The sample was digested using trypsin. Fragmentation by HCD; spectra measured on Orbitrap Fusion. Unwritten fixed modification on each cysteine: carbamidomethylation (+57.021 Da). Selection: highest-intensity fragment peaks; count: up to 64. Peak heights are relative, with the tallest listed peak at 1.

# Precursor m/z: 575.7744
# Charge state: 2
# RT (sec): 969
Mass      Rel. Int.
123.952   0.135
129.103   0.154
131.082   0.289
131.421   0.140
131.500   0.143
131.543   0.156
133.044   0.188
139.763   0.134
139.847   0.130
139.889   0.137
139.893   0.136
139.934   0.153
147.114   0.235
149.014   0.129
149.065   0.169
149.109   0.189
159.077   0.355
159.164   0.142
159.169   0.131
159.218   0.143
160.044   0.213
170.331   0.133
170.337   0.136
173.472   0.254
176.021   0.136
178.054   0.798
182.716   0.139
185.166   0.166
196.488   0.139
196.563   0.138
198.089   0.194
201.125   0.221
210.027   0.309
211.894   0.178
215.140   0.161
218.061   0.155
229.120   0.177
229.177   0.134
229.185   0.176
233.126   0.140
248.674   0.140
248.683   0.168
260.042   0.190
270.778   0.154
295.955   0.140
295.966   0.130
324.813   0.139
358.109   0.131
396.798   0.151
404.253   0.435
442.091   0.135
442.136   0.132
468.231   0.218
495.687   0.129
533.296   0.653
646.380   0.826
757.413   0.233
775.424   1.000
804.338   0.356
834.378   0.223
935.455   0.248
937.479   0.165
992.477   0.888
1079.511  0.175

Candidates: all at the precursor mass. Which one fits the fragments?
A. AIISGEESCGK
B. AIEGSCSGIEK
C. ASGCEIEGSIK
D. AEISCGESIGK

Answer: C, ASGCEIEGSIK. b and y ions with a match: 2 for A, 3 for B, 10 for C and 4 for D.

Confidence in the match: 0.99
Identified fragments: 775.424 is y7+, 992.477 is y9+, 646.380 is y6+, 533.296 is y5+, 404.253 is y4+, 159.077 is b2+, 131.082 is a2+, 935.455 is y8+, 147.114 is y1+, 757.413 is y7-H2O+, 468.231 is y8++, 198.089 is b3-H2O+, 133.044 is imm C(cam), 1079.511 is y10+, 129.103 is y1-H2O+